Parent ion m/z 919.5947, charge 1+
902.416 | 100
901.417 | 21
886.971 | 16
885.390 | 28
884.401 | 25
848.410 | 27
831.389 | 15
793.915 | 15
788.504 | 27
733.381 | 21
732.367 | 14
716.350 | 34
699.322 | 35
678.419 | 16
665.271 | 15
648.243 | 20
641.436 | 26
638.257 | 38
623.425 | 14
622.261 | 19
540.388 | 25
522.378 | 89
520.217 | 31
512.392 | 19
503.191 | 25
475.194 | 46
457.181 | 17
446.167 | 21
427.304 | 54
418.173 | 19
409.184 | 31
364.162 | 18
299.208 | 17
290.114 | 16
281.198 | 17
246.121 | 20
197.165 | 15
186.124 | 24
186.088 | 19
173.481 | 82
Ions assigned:
ion	m/z
y6	678.42
b3 +KLG	299.21
b4 +K	427.30
b5 +I	540.39
b6 +T	641.44
b7 +F	788.50
b5-18	522.38
b6-18	623.43
a5	512.39
Best hit: KLGKITFI
Confidence in the match: secure
Error: -3.1 ppm | Backbone bonds with an ion: 6 of 7 | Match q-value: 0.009 | Measured neutral mass: 918.587 Da

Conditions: The sample was prepared from Homo sapiens. The analysis was done without digesting the sample with a protease. Instrument used: Orbitrap Fusion.